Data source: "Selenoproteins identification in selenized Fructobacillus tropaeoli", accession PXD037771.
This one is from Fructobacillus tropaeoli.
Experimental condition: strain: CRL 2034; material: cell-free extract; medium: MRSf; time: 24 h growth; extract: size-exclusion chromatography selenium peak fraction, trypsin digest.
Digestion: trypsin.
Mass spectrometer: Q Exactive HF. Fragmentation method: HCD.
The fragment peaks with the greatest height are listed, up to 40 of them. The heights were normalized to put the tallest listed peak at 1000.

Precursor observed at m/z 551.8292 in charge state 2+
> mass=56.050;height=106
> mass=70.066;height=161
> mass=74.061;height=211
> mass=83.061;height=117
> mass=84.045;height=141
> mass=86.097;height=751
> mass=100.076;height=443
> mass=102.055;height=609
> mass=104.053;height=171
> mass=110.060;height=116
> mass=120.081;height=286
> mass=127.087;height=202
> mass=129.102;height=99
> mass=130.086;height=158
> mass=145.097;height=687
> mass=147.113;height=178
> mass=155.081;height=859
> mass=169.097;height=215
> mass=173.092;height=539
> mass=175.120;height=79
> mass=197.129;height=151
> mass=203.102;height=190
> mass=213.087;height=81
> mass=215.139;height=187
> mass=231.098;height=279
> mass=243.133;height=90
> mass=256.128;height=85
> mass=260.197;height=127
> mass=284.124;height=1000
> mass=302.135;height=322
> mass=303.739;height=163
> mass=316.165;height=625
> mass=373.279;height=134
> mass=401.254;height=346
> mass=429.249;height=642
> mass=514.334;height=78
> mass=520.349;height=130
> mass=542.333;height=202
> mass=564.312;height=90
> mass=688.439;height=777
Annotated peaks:
  147.113 y1
  260.197 y2
  373.279 y3
  520.349 y4
  688.439 y6
  173.092 b2
  302.135 b3
  129.102 y1-H2O
  130.086 y1-NH3
  155.081 b2-H2O
  284.124 b3-H2O
  145.097 a2
  169.097 internal-PA
  203.102 internal-TE-CO
  213.087 internal-TE-H2O
  215.139 internal-EL-CO
  231.098 internal-TE
  243.133 internal-EL
  316.165 internal-PAF
  429.249 internal-LPAF
  542.333 internal-PAFII
  70.066 imm(P)
  74.061 imm(T)
  84.045 imm(E-H2O)
  86.097 imm(L/I)
  102.055 imm(E)
  120.081 imm(F)
Putative peptide: ATELPAFIIK
Estimated probability: 99%
Modifications: none
Calculated monoisotopic mass: 1101.6434 Da
Error: +0.4 ppm
Bond coverage: 7 of 9
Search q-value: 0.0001
Precursor neutral mass: 1101.644 Da